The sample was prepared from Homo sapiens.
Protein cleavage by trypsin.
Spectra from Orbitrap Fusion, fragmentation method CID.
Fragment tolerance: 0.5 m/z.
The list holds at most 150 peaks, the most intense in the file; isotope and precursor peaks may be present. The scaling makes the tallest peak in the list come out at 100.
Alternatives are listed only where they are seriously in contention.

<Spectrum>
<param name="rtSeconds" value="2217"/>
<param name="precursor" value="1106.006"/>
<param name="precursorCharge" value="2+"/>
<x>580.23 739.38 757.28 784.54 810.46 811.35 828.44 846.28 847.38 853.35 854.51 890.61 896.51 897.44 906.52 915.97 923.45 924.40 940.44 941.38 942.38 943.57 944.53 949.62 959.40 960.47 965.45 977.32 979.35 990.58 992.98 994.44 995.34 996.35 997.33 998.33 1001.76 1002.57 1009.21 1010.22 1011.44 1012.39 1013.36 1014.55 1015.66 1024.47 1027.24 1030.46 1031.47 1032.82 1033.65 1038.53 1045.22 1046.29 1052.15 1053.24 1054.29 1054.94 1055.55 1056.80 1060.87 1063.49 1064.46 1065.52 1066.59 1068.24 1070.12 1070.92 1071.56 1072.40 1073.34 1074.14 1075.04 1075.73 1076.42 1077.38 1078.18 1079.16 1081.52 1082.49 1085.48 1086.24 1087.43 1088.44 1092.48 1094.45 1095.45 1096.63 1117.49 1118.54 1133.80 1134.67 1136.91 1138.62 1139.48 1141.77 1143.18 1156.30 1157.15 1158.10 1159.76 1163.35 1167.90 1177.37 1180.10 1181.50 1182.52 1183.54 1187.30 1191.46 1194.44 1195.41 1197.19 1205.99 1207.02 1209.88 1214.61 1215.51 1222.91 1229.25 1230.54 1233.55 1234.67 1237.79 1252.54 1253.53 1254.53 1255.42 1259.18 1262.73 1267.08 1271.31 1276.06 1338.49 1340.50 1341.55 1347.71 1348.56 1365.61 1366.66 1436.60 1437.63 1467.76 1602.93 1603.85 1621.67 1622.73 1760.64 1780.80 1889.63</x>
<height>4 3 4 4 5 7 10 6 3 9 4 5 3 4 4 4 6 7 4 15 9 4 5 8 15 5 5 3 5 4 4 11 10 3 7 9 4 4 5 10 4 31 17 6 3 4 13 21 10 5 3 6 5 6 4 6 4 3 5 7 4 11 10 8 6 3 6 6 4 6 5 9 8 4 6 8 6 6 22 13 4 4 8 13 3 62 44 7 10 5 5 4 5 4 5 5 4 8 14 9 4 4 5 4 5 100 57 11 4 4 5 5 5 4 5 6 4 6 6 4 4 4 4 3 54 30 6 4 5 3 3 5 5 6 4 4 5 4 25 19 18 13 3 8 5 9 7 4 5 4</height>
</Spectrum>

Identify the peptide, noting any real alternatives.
{"SAGSEGTGQALASPGSC(cam)LEEFR": 0.99}

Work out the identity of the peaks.
580.23 [y4], 757.28 [b9-H2O], 828.44 [b10-H2O], 846.28 [b10], 847.38 [b10 iso1], 853.35 [y6], 854.51 [y6 iso1], 940.44 [y7], 941.38 [b11-H2O], 959.40 [b11], 960.47 [b11 iso1], 997.33 [y8], 998.33 [y19^2], 1012.39 [b12-H2O], 1013.36 [b12-H2O iso1], 1027.24 [y20^2], 1030.46 [b12], 1031.47 [b12 iso1], 1076.42 [y9-H2O], 1077.38 [y9-NH3], 1078.18 [y9-NH3 iso1], 1094.45 [y9], 1095.45 [y9 iso1], 1117.49 [b13], 1118.54 [b13 iso1], 1181.50 [y10], 1182.52 [y10 iso1], 1214.61 [b14], 1252.54 [y11], 1253.53 [y11 iso1], 1341.55 [b16-NH3], 1347.71 [y12-H2O], 1365.61 [y12], 1366.66 [y12 iso1], 1436.60 [y13], 1437.63 [y13 iso1], 1621.67 [y15], 1622.73 [y15 iso1]

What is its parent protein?
Collagen alpha-3(IV) chain (COL4A3, Q01955), residues 1588 to 1609.

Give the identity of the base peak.
Ion y10 is the peak at m/z 1181.50: the last 10 residues (SPGSCLEEFR), charge 1+.

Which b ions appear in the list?
b10, b11, b12, b13 and b14.